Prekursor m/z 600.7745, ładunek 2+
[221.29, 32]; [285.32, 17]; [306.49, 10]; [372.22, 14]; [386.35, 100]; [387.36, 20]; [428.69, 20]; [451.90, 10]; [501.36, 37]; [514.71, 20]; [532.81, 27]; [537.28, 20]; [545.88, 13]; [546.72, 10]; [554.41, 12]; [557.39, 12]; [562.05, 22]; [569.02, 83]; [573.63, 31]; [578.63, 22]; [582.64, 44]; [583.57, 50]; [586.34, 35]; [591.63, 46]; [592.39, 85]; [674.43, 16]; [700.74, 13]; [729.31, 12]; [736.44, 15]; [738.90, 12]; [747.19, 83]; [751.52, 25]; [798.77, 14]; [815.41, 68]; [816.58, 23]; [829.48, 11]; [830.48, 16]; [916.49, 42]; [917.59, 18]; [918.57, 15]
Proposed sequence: M[Oxidation]HSTNLDPNR (confidence 0.90)
Modified residues: oxidation on M1
Formula: C47H77N17O18S
Monoisotopic mass: 1199.5353 Da
Explained intensity: 32%
Neutral mass: 1199.534 Da
Residues whose order the peaks leave open: M1-H2, T4-L6, P8-R10
Identified fragments:
386.35 y3
501.36 y4
829.48 y7
916.49 y8
372.22 b3
815.41 b7
591.63 prec-H2O^2+
387.36 y3 isotope
816.58 b7 isotope
917.59 y8 isotope

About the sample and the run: Organisms in this study: Bathymodiolus thermophilus and Bathymodiolus azoricus. Conditions of this sample: material: gill tissue. Protease for the digest: trypsin. Fragment tolerance: 0.5 m/z.